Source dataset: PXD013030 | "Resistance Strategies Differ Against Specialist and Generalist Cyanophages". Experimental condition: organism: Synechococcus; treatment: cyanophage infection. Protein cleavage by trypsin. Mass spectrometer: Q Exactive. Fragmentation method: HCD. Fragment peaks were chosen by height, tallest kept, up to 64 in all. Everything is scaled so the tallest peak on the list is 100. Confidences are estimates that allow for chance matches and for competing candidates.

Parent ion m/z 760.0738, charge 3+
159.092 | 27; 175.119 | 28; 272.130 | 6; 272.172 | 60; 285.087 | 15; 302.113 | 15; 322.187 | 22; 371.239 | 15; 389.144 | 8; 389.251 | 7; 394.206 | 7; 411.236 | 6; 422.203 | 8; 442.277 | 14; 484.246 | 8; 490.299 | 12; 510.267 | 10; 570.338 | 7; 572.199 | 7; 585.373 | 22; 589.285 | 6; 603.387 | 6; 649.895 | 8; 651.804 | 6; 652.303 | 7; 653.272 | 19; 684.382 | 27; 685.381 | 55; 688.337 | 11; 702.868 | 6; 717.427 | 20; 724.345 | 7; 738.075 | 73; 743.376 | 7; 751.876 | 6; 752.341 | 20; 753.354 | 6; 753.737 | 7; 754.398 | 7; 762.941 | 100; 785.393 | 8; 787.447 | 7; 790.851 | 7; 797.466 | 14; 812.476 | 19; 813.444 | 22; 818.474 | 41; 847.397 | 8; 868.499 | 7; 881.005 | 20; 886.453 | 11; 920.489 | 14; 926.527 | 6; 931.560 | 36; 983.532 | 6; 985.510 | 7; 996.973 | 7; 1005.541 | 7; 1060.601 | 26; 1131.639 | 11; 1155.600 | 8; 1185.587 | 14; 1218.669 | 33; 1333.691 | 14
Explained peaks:
m/z 175.119: y1 +R
m/z 685.381: y5
m/z 813.444: y6 +Q
m/z 926.527: y7 +I
m/z 1155.600: y9 +ND
m/z 920.489: y15++
m/z 1005.541: y17++ +GL
m/z 422.203: b5-NH3
m/z 754.398: parent-NH3+++
m/z 159.092: W immonium
Best candidate: GPNGLSLDKLQNDIQPWQVR
Confidence: fairly high
Runners-up: n/a
Share of listed intensity explained: 17% | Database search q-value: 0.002 | Measured neutral mass: 2277.200 Da